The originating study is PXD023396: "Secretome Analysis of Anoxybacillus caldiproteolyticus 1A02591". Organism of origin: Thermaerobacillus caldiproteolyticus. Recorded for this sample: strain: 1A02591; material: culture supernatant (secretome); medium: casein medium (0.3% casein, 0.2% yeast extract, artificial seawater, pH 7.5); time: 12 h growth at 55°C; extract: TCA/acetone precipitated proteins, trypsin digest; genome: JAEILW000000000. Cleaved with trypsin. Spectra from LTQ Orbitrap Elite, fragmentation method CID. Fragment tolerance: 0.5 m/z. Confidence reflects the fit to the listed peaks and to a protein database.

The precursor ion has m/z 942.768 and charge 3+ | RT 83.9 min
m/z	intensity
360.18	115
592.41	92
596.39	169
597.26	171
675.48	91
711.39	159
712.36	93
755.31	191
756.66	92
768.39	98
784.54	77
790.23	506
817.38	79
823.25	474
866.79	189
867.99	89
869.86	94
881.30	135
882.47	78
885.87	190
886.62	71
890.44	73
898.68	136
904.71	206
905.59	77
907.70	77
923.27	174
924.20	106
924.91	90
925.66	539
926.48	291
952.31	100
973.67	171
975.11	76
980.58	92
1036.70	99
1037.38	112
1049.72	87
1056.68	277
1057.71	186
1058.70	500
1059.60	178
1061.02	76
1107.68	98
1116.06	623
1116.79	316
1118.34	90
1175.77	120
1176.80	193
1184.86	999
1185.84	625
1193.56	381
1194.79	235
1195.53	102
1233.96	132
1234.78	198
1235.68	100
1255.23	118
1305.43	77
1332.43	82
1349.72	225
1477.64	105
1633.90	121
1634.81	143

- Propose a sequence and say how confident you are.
  DLMVHDGLTC[+57.0215]SFTGVHMGIYGSETAK
Confidence: 0.99

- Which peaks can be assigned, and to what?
  - 1184.86: y22^2+
- 1116.06: y21^2+
- 925.66: y9
- 790.23: y22^3+
- 1058.70: y20^2+
- 823.25: y23^3+
- 1193.56: y11
- 926.48: y9 M+1
- 1056.68: y10
- 1349.72: y13
- 904.71: y25^3+
- 755.31: y7
- 885.87: b16^2+
- 1057.71: y10 M+1
- 923.27: y17^2+
- 597.26: y11^2+
- 973.67: y18^2+
- 596.39: b5
- 711.39: b6
- 1634.81: b15 M+1
- 881.30: b8
- 1233.96: y23^2+
- 1633.90: b15
- 1175.77: y22-H2O^2+ or y11-H2O
- 360.18: b3
- 1477.64: b13
- 1036.70: b19^2+
- 768.39: b7
- 712.36: b6 M+1
- 592.41: y6
- 675.48: y13^2+
- 1118.34: b20^2+
- 1049.72: y20-H2O^2+
- 882.47: b8 M+1
- 1305.43: b24^2+
- 907.70: y9-H2O

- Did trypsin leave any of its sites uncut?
  No missed cleavages.